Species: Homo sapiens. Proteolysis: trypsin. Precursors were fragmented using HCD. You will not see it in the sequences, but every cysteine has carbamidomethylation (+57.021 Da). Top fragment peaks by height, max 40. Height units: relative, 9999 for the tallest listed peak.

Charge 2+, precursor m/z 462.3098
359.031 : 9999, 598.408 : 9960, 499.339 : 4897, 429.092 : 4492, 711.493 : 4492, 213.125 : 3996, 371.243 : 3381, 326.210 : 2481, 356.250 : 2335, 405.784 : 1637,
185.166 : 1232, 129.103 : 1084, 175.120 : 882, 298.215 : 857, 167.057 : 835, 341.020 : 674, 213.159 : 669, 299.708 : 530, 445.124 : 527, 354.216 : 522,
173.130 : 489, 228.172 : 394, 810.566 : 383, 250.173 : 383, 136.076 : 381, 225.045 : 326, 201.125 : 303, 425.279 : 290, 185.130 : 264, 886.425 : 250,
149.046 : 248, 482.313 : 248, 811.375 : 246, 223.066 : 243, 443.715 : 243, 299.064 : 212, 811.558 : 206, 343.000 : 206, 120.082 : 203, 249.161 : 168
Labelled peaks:
* 175.120 = y1
* 185.130 = a2
* 213.125 = b2
* 228.172 = internal VK
* 250.173 = y4^2+
* 298.215 = a3
* 299.708 = y5^2+
* 326.210 = b3
* 354.216 = y3-NH3
* 356.250 = y6^2+
* 371.243 = y3
* 405.784 = y7^2+
* 425.279 = b4
* 482.313 = y4-NH3
* 499.339 = y4
* 598.408 = y5
* 711.493 = y6
* 810.566 = y7
Likeliest peptide: (+42.01)-AVIVKPVR - firm
Modifications: acetylation on the N-terminus
Chemical formula: C43H78N12O10
Mass error: +9.4 ppm
Protein match: Transcription factor AP-4 (TFAP4, Q01664)
Residues: 295-302
Taxon: Homo sapiens
Order not fixed by the main ion series: P6-V7